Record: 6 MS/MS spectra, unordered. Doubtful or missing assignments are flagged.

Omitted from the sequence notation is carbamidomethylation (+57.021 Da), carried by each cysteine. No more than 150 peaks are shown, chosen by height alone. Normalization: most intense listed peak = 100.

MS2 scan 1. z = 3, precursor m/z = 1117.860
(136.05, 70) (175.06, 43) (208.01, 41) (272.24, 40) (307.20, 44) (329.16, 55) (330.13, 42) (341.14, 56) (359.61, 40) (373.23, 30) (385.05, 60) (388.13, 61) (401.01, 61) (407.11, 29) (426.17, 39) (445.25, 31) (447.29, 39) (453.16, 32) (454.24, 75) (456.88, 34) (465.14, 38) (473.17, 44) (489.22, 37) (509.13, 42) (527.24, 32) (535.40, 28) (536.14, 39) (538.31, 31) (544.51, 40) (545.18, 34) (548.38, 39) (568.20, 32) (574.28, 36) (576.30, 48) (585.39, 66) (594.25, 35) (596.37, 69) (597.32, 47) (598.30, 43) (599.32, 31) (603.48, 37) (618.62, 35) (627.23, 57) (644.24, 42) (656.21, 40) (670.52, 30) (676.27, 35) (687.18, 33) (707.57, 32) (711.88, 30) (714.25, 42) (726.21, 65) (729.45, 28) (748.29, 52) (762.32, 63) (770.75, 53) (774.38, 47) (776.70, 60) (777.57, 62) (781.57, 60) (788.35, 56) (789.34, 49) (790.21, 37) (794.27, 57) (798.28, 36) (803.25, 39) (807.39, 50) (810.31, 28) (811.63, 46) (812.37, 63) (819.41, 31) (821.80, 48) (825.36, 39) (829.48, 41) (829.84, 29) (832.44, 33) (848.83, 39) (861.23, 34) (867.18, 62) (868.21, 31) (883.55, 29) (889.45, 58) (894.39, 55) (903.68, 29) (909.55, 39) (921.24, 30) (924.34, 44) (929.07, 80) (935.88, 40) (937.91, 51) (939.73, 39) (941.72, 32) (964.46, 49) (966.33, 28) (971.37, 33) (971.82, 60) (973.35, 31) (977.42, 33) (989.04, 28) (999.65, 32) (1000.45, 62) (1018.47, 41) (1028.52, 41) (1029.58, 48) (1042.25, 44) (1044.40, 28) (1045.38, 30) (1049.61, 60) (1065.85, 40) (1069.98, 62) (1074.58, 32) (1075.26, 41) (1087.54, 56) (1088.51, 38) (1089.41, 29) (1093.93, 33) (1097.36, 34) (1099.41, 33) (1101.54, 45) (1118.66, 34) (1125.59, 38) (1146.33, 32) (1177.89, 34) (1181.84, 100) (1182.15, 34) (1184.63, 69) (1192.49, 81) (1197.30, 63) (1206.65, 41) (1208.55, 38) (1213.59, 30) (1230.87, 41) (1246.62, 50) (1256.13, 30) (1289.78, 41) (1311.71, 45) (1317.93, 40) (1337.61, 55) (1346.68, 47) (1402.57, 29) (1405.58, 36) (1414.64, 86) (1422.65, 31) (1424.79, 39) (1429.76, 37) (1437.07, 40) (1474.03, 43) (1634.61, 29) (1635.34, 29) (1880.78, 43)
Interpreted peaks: nothing assigned
Hits: not identified

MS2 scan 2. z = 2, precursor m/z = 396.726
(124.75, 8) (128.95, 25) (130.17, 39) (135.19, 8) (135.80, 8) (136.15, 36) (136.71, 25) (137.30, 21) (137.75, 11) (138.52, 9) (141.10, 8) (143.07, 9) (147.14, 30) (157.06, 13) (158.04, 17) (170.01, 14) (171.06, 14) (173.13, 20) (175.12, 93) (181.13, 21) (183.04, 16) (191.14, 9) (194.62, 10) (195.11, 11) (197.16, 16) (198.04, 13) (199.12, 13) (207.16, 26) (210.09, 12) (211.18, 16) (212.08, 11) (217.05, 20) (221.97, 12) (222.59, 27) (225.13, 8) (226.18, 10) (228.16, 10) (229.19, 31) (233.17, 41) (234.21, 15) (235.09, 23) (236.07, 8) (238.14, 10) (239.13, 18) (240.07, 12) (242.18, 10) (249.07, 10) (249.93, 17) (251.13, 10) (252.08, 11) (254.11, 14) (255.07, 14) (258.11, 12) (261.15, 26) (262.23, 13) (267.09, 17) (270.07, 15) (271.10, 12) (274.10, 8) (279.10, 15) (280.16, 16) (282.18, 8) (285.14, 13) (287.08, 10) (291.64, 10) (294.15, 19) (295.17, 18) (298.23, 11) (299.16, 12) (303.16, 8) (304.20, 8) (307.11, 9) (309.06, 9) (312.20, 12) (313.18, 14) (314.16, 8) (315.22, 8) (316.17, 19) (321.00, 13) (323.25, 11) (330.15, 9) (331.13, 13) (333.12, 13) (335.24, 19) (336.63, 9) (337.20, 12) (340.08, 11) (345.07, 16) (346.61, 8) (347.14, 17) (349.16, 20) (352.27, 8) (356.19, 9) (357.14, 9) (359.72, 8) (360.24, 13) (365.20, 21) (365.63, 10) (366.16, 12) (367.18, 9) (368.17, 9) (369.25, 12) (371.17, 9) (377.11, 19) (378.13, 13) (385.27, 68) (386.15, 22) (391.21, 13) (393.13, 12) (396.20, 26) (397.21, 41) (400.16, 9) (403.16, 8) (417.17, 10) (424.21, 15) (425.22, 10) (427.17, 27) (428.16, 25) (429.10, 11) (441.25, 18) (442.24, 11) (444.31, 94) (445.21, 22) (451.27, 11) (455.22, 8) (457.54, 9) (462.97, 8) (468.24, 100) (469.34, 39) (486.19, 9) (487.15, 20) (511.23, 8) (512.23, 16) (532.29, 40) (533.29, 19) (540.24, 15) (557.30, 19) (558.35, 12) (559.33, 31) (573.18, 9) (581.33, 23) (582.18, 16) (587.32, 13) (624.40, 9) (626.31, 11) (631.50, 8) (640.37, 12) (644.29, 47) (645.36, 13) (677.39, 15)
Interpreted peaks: nothing assigned
Hits: no reliable match

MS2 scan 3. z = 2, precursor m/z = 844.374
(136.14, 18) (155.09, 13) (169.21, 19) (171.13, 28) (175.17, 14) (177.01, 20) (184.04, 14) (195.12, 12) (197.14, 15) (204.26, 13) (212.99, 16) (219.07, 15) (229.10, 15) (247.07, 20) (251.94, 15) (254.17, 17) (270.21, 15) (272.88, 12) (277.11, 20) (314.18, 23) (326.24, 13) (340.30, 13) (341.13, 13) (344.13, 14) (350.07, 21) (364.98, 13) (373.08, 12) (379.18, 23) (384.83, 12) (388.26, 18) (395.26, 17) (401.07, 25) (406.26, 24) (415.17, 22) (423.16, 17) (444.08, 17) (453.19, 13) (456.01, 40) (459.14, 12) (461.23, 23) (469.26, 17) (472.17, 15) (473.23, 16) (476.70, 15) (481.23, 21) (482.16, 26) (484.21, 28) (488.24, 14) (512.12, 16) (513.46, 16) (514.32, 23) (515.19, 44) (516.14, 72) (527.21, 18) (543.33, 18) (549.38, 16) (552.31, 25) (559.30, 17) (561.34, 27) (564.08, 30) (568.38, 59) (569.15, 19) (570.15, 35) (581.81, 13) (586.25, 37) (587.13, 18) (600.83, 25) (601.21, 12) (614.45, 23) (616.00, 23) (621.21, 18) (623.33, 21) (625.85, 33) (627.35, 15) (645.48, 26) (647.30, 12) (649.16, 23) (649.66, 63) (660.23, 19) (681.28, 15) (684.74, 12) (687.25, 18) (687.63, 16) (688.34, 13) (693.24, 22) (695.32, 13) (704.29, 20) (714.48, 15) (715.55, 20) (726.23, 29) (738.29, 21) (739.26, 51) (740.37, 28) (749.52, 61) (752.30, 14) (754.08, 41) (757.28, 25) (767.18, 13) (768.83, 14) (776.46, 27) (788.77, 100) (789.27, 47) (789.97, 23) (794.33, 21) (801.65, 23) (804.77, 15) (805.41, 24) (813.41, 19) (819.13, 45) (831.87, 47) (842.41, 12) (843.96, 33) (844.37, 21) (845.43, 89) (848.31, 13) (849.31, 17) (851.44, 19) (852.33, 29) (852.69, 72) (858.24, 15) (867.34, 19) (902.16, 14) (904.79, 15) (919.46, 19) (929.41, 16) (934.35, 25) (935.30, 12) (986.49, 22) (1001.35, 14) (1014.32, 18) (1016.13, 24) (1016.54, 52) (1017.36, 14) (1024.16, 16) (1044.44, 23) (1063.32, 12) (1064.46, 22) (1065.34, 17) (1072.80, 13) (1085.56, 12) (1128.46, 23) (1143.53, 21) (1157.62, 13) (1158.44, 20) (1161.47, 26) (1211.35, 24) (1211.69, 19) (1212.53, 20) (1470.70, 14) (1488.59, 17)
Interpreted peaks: nothing assigned
Hits: none found

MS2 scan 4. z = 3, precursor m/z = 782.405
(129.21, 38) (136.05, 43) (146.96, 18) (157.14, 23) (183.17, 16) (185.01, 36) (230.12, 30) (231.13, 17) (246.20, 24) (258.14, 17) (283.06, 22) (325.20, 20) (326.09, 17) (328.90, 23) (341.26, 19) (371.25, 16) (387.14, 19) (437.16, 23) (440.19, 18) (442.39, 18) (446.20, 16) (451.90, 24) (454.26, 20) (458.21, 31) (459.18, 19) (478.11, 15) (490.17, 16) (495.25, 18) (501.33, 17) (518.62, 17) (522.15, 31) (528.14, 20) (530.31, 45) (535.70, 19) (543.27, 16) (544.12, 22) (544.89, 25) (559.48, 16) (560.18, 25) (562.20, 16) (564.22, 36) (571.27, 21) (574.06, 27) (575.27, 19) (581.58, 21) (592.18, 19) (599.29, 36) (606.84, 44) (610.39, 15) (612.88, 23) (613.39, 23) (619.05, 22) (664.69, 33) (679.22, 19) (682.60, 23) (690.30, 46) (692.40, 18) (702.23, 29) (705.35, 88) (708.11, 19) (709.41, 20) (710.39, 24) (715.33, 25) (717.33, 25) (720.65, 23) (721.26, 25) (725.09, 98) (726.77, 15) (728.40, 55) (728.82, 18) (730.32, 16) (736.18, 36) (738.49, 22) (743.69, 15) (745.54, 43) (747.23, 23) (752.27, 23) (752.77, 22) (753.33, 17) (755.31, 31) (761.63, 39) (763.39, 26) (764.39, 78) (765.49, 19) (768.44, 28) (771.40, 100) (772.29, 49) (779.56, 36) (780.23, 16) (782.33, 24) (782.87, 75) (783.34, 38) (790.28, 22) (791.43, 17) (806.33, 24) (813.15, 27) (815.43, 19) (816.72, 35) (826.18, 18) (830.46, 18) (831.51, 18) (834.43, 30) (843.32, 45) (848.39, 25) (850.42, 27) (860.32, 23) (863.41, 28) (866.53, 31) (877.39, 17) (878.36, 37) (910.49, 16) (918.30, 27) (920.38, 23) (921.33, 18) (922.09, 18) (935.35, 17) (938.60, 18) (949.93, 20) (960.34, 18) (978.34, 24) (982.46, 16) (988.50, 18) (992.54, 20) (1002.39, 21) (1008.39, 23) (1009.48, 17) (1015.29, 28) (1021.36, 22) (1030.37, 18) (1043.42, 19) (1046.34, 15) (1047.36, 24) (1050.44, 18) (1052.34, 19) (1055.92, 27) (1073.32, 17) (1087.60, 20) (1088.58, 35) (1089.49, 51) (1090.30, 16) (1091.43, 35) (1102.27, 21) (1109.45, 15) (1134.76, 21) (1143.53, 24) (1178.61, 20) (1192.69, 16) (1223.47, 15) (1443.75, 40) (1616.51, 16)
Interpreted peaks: nothing assigned
Hits: none found

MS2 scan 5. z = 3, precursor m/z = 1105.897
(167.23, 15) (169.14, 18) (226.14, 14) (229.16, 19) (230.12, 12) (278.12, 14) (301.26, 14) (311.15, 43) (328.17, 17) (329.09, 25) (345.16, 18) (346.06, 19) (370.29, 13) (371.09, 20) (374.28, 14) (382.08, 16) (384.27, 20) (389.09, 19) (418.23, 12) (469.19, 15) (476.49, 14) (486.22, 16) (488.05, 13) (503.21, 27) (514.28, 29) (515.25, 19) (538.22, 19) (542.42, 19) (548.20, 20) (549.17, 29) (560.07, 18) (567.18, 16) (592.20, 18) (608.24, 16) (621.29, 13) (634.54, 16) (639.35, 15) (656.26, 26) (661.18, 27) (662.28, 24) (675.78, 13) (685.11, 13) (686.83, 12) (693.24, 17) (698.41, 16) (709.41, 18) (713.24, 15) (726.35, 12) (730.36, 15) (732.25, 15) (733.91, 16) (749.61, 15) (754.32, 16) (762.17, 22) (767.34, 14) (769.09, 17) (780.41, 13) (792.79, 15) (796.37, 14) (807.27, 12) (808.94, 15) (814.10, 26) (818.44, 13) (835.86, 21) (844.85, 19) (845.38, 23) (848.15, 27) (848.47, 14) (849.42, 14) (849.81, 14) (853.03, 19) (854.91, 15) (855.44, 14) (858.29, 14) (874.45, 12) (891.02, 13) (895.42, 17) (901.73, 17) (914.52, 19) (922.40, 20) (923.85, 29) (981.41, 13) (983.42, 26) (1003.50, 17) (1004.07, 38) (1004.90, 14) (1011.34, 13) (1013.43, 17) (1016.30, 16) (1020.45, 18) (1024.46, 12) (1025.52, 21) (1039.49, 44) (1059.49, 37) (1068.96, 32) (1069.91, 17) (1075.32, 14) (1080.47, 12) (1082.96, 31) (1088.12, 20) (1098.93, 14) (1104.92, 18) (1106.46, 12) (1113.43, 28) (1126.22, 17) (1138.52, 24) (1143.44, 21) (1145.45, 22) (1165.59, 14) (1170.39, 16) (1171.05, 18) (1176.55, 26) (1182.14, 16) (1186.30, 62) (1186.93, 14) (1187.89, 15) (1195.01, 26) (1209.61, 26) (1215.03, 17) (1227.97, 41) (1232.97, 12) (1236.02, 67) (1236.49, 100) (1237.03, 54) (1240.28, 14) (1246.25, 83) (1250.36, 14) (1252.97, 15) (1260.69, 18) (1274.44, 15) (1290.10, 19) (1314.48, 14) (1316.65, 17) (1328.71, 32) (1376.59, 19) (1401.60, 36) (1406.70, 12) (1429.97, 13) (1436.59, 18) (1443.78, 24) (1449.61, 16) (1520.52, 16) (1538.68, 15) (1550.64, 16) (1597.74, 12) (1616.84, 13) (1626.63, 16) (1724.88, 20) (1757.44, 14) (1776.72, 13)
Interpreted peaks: nothing assigned
Hits: unidentified

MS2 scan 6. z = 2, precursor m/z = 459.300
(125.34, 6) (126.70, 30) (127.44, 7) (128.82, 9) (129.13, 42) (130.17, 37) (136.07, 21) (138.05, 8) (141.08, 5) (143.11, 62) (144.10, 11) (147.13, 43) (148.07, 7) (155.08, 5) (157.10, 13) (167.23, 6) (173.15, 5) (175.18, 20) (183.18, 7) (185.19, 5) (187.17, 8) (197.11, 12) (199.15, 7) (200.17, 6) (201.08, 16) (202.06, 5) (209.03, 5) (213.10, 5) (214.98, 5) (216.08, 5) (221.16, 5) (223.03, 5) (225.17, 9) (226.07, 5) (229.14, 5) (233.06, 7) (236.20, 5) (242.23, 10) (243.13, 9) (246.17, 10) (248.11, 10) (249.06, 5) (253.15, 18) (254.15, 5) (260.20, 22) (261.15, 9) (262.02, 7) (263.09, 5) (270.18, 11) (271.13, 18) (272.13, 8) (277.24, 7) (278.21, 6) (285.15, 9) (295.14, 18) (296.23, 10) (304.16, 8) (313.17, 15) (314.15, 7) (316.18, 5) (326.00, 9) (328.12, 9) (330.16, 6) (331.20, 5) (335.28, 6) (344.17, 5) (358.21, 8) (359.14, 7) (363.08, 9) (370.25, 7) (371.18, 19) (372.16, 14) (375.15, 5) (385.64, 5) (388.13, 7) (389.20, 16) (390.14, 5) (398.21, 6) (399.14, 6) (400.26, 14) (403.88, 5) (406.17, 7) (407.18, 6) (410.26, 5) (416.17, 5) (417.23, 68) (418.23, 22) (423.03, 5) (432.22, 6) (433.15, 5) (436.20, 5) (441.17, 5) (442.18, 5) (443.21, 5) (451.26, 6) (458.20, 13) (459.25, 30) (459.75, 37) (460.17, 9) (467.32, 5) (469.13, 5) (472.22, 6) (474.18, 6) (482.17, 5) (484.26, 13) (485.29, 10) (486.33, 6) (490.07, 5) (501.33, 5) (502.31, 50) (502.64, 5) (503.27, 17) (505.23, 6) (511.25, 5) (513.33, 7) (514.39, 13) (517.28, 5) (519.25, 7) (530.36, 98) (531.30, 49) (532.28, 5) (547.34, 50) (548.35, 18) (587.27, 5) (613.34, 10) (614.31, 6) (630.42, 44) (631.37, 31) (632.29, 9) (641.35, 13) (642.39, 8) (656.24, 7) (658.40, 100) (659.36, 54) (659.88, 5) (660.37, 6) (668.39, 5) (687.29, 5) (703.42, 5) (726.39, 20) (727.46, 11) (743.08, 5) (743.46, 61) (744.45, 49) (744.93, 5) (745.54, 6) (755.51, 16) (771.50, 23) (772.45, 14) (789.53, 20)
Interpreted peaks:
y1: 147.13
y2: 260.20
y4: 501.33
b2: 270.18
b3: 417.23
b4: 530.36
b5: 658.40
b6: 771.50
b2-NH3: 253.15
b3-NH3: 400.26
b4-NH3: 513.33
b5-NH3: 641.35
a1: 129.13
a3: 389.20
a2 or y2-H2O: 242.23
b3 isotope: 418.23
b5 isotope: 659.36
b6 isotope: 772.45
Hits:
1. RLFIQLK (80%)

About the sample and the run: Source species: Trichodesmium erythraeum IMS101. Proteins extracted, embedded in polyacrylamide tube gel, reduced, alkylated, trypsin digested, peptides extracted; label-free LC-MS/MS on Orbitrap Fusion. Sample conditions: strain: IMS101. Peptides were generated by digestion with trypsin. Mass spectrometer used: Orbitrap Fusion. MS2 resolution: low (0.5 m/z tolerance).